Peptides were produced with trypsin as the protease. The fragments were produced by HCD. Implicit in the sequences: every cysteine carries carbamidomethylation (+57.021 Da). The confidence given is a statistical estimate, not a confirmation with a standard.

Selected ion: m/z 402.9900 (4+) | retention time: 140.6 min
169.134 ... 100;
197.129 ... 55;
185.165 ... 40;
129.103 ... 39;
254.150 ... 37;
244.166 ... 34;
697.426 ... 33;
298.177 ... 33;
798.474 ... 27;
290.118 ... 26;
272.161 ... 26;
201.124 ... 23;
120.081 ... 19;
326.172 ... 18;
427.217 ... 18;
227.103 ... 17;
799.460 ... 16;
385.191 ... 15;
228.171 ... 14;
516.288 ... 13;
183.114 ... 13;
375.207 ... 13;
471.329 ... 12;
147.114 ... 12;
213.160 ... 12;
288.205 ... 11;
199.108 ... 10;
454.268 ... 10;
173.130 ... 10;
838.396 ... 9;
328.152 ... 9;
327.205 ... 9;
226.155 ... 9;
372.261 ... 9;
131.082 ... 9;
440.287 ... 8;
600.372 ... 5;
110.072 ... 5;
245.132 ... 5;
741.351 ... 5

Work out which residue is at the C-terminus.
K, that is, lysine.

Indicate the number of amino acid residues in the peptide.
15 amino acid residues.

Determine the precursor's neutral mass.
A neutral mass of 1607.931 Da follows from (m/z − 1.00728) × 4.

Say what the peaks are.
y1 +K = 147.114; y2 +P = 244.166; y3 +K = 372.261; y4 +V = 471.329; y5 +E = 600.372; y6 +P = 697.426; y7 +T = 798.474; b2 +LS = 201.124; b3 +A = 272.161; b5 +ML = 516.288; y1-H2O = 129.103; y2-H2O = 226.155; b2-H2O = 183.114; b3-H2O = 254.150; b4-H2O = 385.191; a2 = 173.130; int. SAM = 290.118; int. PVT = 298.177; int. PEV = 326.172; int. TPE = 328.152; int. VTPE = 427.217; int. PEVK = 454.268

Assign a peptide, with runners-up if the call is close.
LSAMLVPVTPEVKPK
How sure: firm